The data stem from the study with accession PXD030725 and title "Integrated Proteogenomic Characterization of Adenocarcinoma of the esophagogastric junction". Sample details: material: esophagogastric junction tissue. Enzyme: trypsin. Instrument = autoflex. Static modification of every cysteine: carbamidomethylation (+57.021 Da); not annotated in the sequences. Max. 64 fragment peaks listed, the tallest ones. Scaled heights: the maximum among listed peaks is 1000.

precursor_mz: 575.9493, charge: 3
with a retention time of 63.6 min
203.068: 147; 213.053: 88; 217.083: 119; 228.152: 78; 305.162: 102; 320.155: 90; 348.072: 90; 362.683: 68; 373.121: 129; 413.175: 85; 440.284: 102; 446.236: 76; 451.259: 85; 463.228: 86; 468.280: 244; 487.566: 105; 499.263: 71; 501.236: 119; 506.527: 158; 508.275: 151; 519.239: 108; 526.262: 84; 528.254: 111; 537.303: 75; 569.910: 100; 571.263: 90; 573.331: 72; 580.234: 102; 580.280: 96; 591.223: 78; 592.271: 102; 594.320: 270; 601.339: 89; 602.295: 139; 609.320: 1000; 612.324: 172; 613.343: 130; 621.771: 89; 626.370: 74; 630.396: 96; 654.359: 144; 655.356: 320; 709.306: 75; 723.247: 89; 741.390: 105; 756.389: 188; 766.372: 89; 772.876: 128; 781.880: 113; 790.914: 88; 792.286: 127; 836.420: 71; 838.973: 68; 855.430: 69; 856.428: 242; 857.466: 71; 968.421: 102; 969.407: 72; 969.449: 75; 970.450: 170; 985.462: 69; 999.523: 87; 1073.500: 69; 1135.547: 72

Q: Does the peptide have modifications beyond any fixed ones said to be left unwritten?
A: The answer is no.

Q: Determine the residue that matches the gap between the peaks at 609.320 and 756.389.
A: The spacing of 147.069 matches phenylalanine (F), whose residue mass is 147.068.

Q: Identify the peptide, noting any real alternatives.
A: KPELWSDNFTDFVK
Match confidence: very high, 99%

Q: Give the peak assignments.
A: y5++ at 305.162; b6-NH3++ at 362.683; a4 at 440.284; b4-NH3 at 451.259; b4 at 468.280; y4 at 508.275; internal PELW at 526.262; y5 at 609.320; b5 at 654.359; b6 at 741.390; y6 at 756.389; b7 at 856.428; y8-NH3 at 968.421; b8 at 970.450; y8 at 985.462

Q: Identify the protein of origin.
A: Serine/threonine-protein kinase 4 (STK4, Q13043), residues 246 to 259.

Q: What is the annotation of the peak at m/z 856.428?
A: Ion: b7. m/z: 856.428. Corresponds to the first 7 residues (KPELWSD), charge 1+.

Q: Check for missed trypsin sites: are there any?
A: Zero missed sites.

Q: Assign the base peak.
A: What appears at m/z 609.320 is y5, namely the last 5 residues (TDFVK), charge 1+.